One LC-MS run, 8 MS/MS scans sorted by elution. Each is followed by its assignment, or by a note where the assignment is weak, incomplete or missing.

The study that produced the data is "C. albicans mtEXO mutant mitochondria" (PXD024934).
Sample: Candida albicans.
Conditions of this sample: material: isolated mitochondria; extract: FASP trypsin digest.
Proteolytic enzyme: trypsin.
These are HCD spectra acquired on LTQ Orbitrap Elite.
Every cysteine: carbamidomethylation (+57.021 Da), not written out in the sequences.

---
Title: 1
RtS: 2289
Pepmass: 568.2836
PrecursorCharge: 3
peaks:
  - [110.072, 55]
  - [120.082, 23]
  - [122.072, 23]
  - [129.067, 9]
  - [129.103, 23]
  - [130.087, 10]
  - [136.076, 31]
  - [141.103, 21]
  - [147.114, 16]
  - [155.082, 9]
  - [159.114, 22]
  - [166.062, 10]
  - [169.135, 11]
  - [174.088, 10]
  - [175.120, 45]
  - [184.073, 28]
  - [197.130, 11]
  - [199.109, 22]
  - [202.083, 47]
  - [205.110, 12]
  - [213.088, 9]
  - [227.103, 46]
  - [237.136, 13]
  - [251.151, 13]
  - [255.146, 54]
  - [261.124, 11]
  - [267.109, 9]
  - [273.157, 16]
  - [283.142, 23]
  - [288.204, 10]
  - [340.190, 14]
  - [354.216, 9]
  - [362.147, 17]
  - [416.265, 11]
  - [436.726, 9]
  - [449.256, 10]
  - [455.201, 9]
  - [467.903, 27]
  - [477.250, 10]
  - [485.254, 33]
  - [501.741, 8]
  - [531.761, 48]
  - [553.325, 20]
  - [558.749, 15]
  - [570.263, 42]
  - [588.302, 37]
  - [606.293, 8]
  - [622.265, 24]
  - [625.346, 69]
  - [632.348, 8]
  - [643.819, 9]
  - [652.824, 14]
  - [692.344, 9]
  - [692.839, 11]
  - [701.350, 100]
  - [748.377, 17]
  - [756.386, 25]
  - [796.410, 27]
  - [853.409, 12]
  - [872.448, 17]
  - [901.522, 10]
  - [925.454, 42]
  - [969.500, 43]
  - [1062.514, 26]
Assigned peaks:
- 175.12: y(1)
- 288.20: y(2)
- 416.27: y(3)
- 553.33: y(4)
- 796.41: y(6)
- 925.45: y(7)
- 1062.51: y(8)
- 531.76: y(8)^2
- 588.30: y(9)^2
- 652.82: y(10)^2
- 701.35: y(11)^2
- 202.08: b(3)
- 643.82: y(10)-18^2
- 692.34: y(11)-18^2
- 692.84: y(11)-17^2
- 184.07: b(3)-18
- 283.14: b(4)-18
- 501.74: b(10)-18^2
- 174.09: a(3)
- 169.14: VP-28 internal
- 197.13: VP internal
- 199.11: PE-28 internal
- 227.10: PE internal
- 251.15: LH internal
- 267.11: HE internal
- 340.19: PEL internal
- 477.25: PELH internal
- 606.29: PELHE internal
- 110.07: Imm-H
Peptide call: GGSVPELHENEHQLR with an M+1 precursor, 99%
Modified residues: none; Cleavages seen: 11 of 14; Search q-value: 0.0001; Protein match: Pho91p (PHO91, Q59VZ6); Neutral mass: 1701.829 Da (M+1 peak); Residues whose order the peaks leave open: G1-S3, N10-E11

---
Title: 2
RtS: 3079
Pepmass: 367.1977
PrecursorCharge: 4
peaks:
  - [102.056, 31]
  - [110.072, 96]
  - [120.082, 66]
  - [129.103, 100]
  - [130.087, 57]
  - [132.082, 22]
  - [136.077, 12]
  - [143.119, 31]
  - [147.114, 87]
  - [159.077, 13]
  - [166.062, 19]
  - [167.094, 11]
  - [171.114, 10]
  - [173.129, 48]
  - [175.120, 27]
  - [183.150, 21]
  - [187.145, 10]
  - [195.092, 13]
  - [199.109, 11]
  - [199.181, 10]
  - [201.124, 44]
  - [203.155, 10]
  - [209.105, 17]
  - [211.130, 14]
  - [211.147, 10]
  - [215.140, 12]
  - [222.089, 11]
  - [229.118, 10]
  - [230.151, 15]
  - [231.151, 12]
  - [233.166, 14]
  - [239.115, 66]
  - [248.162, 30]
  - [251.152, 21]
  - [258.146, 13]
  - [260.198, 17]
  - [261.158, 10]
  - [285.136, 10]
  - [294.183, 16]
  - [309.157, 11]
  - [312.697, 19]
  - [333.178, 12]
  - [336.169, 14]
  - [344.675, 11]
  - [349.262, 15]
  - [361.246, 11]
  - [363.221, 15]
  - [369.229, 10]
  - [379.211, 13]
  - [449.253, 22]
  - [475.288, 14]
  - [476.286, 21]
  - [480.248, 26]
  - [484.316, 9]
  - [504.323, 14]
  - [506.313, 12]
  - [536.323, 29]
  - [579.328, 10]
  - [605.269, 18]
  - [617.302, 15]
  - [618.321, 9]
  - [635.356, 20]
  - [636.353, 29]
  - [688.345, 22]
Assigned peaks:
- 147.11: y(1)
- 333.18: y(3)
- 167.09: y(3)^2
- 480.25: y(4)
- 617.30: y(5)
- 309.16: y(5)^2
- 688.35: y(6)
- 344.68: y(6)^2
- 239.12: b(2)
- 336.17: b(3)
- 449.25: b(4)
- 129.10: y(1)-18
- 130.09: y(1)-17
- 258.15: y(2)-18
- 379.21: GLAH internal
- 102.06: Imm-E
- 110.07: Imm-H
- 120.08: Imm-F
Peptide call: THPLASGLAHFGEK with an M+1 precursor, 99%
Modified residues: none; Cleavages seen: 8 of 13; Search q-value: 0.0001; Protein match: Alpha/beta hydrolase fold-3 domain-containing protein (CAALFM_C200060CA, Q59L46); Neutral mass: 1464.762 Da (M+1 peak); Residues whose order the peaks leave open: T1-H2, A5-L8, G12-E13

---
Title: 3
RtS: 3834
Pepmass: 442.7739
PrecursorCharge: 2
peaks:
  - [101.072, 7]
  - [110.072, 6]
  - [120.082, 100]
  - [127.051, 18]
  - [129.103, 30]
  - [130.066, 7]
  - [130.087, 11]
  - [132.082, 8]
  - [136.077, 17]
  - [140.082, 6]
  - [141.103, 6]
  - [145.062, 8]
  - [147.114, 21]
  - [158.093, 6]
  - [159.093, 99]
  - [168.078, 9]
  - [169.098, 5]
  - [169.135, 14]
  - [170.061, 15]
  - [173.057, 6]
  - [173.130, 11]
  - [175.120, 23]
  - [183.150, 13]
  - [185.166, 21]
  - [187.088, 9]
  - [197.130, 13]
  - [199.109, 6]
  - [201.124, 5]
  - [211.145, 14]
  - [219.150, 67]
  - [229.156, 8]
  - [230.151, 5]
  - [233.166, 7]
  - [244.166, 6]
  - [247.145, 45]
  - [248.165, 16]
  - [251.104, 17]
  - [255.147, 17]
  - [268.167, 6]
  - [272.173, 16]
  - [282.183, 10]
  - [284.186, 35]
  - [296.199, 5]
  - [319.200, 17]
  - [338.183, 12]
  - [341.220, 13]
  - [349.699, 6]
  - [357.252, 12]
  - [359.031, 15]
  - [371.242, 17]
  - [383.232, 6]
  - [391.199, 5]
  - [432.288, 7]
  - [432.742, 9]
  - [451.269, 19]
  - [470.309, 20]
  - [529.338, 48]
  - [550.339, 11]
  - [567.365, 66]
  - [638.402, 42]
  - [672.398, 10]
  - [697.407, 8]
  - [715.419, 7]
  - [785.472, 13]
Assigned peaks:
- 175.12: y(1)
- 272.17: y(2)
- 371.24: y(3)
- 470.31: y(4)
- 567.37: y(5)
- 284.19: y(5)^2
- 638.40: y(6)
- 785.47: y(7)
- 247.15: b(2)
- 158.09: y(1)-17
- 255.15: y(2)-17
- 550.34: y(5)-17
- 219.15: a(2)
- 141.10: AP-28 internal
- 169.10: AP internal
- 169.14: PV-28 internal
- 197.13: PV internal
- 268.17: APV internal
- 296.20: PVV internal
- 120.08: Imm-F
Peptide call: VFAPVVPR, 99%
Modified residues: none; Cleavages seen: 7 of 7; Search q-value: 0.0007; Protein match: Hsp70 chaperone Ssb (SSB1, Q5A397); Neutral mass: 883.533 Da; Termini: one end was not made by the enzyme; Residues whose order the peaks leave open: none

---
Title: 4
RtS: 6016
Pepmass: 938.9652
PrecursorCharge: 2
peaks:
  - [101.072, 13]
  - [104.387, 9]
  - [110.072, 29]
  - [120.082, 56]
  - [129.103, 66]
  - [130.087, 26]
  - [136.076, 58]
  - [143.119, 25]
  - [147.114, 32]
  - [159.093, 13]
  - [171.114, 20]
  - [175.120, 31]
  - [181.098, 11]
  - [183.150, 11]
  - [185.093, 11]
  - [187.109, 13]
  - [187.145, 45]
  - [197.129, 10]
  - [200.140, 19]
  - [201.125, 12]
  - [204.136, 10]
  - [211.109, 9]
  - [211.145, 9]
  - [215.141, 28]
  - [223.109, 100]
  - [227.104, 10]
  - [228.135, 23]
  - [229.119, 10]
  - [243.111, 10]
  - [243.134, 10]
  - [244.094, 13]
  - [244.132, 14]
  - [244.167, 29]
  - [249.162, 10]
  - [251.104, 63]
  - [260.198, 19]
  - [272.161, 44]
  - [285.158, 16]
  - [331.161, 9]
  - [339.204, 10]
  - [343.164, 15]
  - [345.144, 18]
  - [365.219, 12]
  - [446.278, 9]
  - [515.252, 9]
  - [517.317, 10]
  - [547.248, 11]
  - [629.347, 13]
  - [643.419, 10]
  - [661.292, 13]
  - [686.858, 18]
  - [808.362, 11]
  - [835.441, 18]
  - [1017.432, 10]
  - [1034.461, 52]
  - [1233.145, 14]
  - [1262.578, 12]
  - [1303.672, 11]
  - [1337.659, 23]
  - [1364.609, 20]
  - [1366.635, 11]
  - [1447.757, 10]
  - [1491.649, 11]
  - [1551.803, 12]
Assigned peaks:
- 147.11: y(1)
- 204.14: y(2)
- 547.25: y(5)
- 661.29: y(6)
- 808.36: y(7)
- 1034.46: y(9)
- 1262.58: y(11)
- 215.14: b(2)
- 272.16: b(3)
- 129.10: y(1)-18
- 130.09: y(1)-17
- 187.11: y(2)-17
- 1017.43: y(9)-17
- 197.13: b(2)-18
- 187.15: a(2)
- 244.17: a(3)
- 345.14: TQD internal
- 101.07: Imm-Q
- 120.08: Imm-F
Peptide call: TIGITQDLPEFNNNDGK with an M+1 precursor, 99%
Modified residues: none; Cleavages seen: 9 of 16; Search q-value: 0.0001; Protein match: Folylpolyglutamate synthase (MET7, Q9Y893); Neutral mass: 1875.916 Da (M+1 peak); Residues whose order the peaks leave open: T1-I2, I4-Q6, D7-L8, P9-E10, N13-D15

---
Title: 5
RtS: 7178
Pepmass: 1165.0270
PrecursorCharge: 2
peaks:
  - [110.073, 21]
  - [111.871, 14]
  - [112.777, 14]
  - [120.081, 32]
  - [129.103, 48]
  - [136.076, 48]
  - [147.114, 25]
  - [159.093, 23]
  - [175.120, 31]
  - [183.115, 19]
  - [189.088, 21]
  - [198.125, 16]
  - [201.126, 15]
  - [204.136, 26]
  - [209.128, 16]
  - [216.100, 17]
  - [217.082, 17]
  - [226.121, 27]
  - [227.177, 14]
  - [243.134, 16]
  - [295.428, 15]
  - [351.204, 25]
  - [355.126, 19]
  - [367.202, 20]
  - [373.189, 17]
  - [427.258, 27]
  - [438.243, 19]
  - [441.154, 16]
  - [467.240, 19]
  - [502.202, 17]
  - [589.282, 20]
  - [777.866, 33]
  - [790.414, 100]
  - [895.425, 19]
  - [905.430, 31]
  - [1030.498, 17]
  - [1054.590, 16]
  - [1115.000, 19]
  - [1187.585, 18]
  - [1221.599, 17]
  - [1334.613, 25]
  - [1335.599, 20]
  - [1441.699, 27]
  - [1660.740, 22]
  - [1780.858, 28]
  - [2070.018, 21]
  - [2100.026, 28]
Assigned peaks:
- 147.11: y(1)
- 204.14: y(2)
- 351.20: y(3)
- 790.41: y(7)
- 905.43: y(8)
- 1334.61: y(11)
- 217.08: b(2)
- 129.10: y(1)-18
- 189.09: a(2)
- 120.08: Imm-F
- 159.09: Imm-W
Peptide call: DTSSASTSGSINWEDPNLDFGK with an M+1 precursor, 90%
Modified residues: none; Cleavages seen: 7 of 21; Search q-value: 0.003; Protein match: ATP synthase F(0) complex subunit e, mitochondrial (CAALFM_C400330CA, A0A1D8PL02); Neutral mass: 2328.039 Da (M+1 peak); Residues whose order the peaks leave open: D1-T2, S3-I11, N12-E14, P16-D19

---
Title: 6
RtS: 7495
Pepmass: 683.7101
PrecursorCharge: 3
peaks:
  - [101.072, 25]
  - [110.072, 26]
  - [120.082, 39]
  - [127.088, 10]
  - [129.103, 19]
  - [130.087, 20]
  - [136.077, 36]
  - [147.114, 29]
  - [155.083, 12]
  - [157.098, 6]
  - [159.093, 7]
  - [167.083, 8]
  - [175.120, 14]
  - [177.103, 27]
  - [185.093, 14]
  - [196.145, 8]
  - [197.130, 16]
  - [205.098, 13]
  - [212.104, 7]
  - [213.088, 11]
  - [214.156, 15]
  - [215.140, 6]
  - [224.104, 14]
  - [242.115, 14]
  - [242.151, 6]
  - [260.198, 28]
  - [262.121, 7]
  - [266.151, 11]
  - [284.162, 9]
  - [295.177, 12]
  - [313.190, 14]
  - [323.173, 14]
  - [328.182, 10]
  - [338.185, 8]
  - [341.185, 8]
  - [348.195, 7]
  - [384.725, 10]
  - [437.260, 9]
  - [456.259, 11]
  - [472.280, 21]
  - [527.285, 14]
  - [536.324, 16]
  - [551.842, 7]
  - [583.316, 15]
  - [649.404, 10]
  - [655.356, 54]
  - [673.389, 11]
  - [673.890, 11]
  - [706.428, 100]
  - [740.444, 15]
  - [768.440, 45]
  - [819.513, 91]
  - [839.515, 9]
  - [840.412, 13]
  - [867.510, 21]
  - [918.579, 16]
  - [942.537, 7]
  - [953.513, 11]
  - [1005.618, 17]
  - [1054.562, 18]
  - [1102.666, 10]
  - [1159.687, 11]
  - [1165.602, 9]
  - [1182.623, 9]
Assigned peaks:
- 147.11: y(1)
- 260.20: y(2)
- 472.28: y(4)
- 242.15: b(2)
- 313.19: b(3)
- 129.10: y(1)-18
- 130.09: y(1)-17
- 295.18: b(3)-18
- 101.07: a(1)
- 214.16: a(2)
- 348.20: LAY internal
- 110.07: Imm-H
- 136.08: Imm-Y
- 159.09: Imm-W
Peptide call: QLAYLIAHEWTHLPDIK with an M+1 precursor, 30%
Neutral mass: 2048.108 Da (M+1 peak)

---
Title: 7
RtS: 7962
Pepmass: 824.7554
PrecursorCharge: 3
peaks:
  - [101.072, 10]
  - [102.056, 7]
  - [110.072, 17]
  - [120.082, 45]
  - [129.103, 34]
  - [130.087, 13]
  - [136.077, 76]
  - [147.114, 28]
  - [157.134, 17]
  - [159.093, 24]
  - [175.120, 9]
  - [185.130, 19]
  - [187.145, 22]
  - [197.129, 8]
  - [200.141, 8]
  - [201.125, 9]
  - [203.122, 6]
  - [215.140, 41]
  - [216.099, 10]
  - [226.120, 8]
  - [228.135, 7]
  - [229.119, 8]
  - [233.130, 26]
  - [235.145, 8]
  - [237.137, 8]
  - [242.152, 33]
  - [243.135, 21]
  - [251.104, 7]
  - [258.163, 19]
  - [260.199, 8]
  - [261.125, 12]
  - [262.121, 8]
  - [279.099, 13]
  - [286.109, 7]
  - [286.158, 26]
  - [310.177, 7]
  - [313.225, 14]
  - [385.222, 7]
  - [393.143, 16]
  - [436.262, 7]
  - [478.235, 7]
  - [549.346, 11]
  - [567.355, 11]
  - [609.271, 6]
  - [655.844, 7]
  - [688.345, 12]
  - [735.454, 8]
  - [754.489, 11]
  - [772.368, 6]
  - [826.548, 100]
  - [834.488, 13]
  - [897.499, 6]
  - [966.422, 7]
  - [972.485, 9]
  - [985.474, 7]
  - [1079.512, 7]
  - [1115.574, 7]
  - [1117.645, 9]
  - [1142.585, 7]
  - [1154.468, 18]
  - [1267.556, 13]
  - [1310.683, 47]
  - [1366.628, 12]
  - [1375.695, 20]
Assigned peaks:
- 147.11: y(1)
- 260.20: y(2)
- 187.15: y(3)^2
- 243.14: b(2)
- 129.10: y(1)-18
- 130.09: y(1)-17
- 215.14: a(2)
- 393.14: NYD internal
- 102.06: Imm-E
- 120.08: Imm-F
- 136.08: Imm-Y
Peptide call: IESSTTTNANNYDLLFNEALIK with an M+1 precursor, 55%
Neutral mass: 2471.244 Da (M+1 peak)

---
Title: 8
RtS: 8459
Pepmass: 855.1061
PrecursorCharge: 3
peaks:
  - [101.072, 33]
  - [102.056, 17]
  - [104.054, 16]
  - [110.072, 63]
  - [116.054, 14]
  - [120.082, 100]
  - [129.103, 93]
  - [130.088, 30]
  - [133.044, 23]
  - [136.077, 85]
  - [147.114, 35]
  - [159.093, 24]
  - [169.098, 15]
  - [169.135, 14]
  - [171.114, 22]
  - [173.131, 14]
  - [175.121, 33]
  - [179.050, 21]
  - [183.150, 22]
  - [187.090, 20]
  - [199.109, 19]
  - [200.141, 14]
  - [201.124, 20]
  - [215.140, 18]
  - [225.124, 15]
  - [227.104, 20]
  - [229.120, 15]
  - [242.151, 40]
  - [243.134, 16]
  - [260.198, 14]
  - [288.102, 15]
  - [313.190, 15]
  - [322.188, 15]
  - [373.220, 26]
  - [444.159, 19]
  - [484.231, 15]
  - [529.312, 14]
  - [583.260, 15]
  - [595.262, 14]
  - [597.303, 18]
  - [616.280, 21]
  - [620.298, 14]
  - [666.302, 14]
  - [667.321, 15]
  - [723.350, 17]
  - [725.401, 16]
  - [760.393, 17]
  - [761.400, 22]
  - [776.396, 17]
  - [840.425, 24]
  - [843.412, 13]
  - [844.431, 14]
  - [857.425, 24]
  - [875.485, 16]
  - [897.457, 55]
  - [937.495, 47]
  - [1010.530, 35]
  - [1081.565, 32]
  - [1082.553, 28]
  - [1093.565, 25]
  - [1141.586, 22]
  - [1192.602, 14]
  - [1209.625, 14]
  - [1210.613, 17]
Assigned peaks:
- 147.11: y(1)
- 260.20: y(2)
- 725.40: y(6)
- 840.43: y(7)
- 897.46: y(8)
- 1010.53: y(9)
- 1081.57: y(10)
- 1209.63: y(11)
- 620.30: b(13)^2
- 776.40: b(16)^2
- 129.10: y(1)-18
- 130.09: y(1)-17
- 1192.60: y(11)-17
- 761.40: b(8)-18
- 242.15: AIG internal
- 313.19: LQA internal
- 101.07: Imm-Q
- 110.07: Imm-H
- 120.08: Imm-F
- 133.04: Imm-C(cam)
Peptide call: GPLHSVSTACATGLQAIGDGFNFLK with an M+2 precursor, 90%
Modified residues: only the fixed ones; Cleavages seen: 9 of 24; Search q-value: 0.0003; Protein match: 3-oxoacyl-[acyl-carrier-protein] synthase (CEM1, Q5ANC6); Neutral mass: 2562.296 Da (M+2 peak); Residues whose order the peaks leave open: G1-G13, G20-F23